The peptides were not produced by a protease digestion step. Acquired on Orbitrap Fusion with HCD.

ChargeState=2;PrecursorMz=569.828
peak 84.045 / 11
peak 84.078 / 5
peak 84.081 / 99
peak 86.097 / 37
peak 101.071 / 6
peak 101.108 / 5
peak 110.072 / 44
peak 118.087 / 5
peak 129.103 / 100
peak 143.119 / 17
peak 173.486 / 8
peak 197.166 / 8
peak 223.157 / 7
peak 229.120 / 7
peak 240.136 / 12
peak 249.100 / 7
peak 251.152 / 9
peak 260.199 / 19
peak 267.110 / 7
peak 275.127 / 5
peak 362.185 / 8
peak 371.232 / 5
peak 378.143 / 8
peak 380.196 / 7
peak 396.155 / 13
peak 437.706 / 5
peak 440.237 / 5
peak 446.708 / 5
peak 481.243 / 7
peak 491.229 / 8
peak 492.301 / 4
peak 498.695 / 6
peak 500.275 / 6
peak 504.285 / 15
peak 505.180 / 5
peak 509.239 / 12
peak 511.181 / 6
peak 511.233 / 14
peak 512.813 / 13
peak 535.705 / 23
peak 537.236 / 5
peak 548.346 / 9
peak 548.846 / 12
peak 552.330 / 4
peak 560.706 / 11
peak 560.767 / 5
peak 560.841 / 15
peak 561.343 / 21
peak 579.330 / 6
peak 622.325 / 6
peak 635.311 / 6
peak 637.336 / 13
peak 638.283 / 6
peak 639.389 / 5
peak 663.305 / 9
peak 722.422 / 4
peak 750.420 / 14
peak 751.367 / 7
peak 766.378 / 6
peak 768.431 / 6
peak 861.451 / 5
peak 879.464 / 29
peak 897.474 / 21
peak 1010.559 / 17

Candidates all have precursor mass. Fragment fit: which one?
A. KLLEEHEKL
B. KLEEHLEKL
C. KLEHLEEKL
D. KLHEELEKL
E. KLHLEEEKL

B, peptide KLEEHLEKL. Matches among the b and y ions: 7 for A, 12 for B, 9 for C, 8 for D and 7 for E.

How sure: almost certain
Peak assignments: 84.045 [immonium E-H2O], 84.081 [immonium K-NH3], 86.097 [immonium L/I], 101.108 [a1], 110.072 [immonium H], 260.199 [y2], 362.185 [EHL-H2O internal], 371.232 [b3], 378.143 [EEH-H2O internal], 380.196 [EHL internal], 396.155 [EEH internal], 440.237 [b7^2], 500.275 [b4], 504.285 [b8^2], 509.239 [LEEH internal], 637.336 [b5], 639.389 [y5], 722.422 [a6], 750.420 [b6], 768.431 [y6], 861.451 [b7-H2O], 879.464 [b7], 897.474 [y7], 1010.559 [y8]